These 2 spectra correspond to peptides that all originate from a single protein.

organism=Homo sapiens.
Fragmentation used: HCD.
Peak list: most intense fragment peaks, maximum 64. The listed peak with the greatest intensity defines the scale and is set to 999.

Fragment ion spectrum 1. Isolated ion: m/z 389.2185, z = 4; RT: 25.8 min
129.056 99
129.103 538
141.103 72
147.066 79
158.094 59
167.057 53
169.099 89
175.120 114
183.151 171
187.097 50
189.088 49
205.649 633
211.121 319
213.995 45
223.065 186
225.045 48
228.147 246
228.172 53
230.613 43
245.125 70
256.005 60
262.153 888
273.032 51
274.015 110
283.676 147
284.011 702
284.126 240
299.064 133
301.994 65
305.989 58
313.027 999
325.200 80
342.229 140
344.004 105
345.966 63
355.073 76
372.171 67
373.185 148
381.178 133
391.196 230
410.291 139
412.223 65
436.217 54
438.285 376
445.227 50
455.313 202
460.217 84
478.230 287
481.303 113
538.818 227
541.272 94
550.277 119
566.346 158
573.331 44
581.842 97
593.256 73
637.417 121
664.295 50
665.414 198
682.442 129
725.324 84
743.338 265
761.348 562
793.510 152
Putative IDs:
1. ARPIQVKPADSESR	0.99
Peak labels: 175.12 = y1, 262.15 = y2, 391.20 = y3, 478.23 = y4, 593.26 = y5, 664.30 = y6, 761.35 = y7, 381.18 = y7^2, 445.23 = y8^2, 228.15 = b2, 325.20 = b3, 438.29 = b4, 566.35 = b5, 283.68 = b5^2, 665.41 = b6, 793.51 = b7, 481.30 = b9^2, 538.82 = b10^2, 158.09 = y1-NH3, 245.13 = y2-NH3, 373.19 = y3-H2O, 187.10 = y3-H2O^2, 460.22 = y4-H2O, 230.61 = y4-H2O^2, 743.34 = y7-H2O, 372.17 = y7-H2O^2, 436.22 = y8-H2O^2, 550.28 = y10-NH3^2, 211.12 = b2-NH3, 573.33 = b11-H2O^2, 410.29 = a4, 637.42 = a6, 141.10 = internal PA-CO, 169.10 = internal PA, 228.17 = internal VK, 284.13 = internal PAD, 412.22 = internal KPAD

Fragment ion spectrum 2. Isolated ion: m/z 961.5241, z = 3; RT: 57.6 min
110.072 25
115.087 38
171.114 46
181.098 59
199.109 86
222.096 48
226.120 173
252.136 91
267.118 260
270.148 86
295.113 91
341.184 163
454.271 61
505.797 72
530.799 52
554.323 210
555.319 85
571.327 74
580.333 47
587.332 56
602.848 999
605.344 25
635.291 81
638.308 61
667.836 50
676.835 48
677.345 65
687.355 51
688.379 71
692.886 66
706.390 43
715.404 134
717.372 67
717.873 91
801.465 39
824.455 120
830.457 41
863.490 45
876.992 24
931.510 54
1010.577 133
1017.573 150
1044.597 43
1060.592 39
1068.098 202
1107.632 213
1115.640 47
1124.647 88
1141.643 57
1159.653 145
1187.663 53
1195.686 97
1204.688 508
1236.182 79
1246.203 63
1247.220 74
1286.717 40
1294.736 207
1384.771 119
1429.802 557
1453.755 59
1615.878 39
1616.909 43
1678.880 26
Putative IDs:
1. MYPTAAITPIAHSVPQPPPLLQQQQR	0.99
Peak labels: 687.36 = y5, 1010.58 = y8, 505.80 = y8^2, 1107.63 = y9, 554.32 = y9^2, 1204.69 = y10, 602.85 = y10^2, 1429.80 = y12, 715.40 = y12^2, 1615.88 = y14, 876.99 = y15^2, 1017.57 = y18^2, 1068.10 = y19^2, 1124.65 = y20^2, 1195.69 = y22^2, 1246.20 = y23^2, 1294.74 = y24^2, 863.49 = y24^3, 295.11 = b2, 635.29 = b6, 1453.76 = b14, 1678.88 = b16, 1187.66 = y10-NH3, 1115.64 = y20-H2O^2, 267.12 = a2, 171.11 = internal PT-CO, 181.10 = internal PT-H2O, 199.11 = internal PT, 226.12 = internal PQ, 252.14 = internal PTA-H2O, 270.15 = internal PTA, 341.18 = internal PTAA, 454.27 = internal PTAAI, 555.32 = internal PTAAIT, 605.34 = internal PIAHSV, 110.07 = H immonium

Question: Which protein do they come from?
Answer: CUGBP Elav-like family member 5 (CELF5, Q8N6W0).

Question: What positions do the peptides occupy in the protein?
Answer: ARPIQVKPADSESR (116-129), MYPTAAITPIAHSVPQPPPLLQQQQR (369-394).

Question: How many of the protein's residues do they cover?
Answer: Out of 485 residues, 40; that is 8%.